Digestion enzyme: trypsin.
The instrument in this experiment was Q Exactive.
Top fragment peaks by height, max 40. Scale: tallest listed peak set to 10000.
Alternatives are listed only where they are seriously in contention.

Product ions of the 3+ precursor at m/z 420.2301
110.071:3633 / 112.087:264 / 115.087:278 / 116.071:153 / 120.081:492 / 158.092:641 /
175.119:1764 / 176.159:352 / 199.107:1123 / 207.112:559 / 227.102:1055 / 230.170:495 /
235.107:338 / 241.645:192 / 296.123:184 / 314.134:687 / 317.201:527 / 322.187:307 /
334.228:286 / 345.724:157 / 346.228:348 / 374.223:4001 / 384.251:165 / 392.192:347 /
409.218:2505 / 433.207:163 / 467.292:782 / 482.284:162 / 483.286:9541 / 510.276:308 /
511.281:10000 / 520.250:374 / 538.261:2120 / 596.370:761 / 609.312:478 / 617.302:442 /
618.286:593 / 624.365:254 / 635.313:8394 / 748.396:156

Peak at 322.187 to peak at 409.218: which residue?
The gap equals 87.031 and corresponds to serine (S), which has a residue mass of 87.032.

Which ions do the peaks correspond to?
175.12 = y(1) +R, 322.19 = y(2) +F, 409.22 = y(3) +S, 538.26 = y(4) +E, 635.31 = y(5) +P, 748.40 = y(6) +I, 317.20 = b(1) +[TMT6plex]-S, 374.22 = b(2) +G, 511.28 = b(3) +H, 624.37 = b(4) +I, 158.09 = y(1)-17, 392.19 = y(3)-17, 520.25 = y(4)-18, 617.30 = y(5)-18, 618.29 = y(5)-17, 346.23 = a(2), 483.29 = a(3), 596.37 = a(4), 199.11 = internal-PE-28, 207.11 = internal-SF-28, 227.10 = internal-PE, 235.11 = internal-SF, 296.12 = internal-PES-18, 314.13 = internal-PES, 110.07 = imm(H), 112.09 = imm(R-17), 120.08 = imm(F), 230.17 = tag ion

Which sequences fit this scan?
1) [TMT6plex]-SGHIPESFR, 99%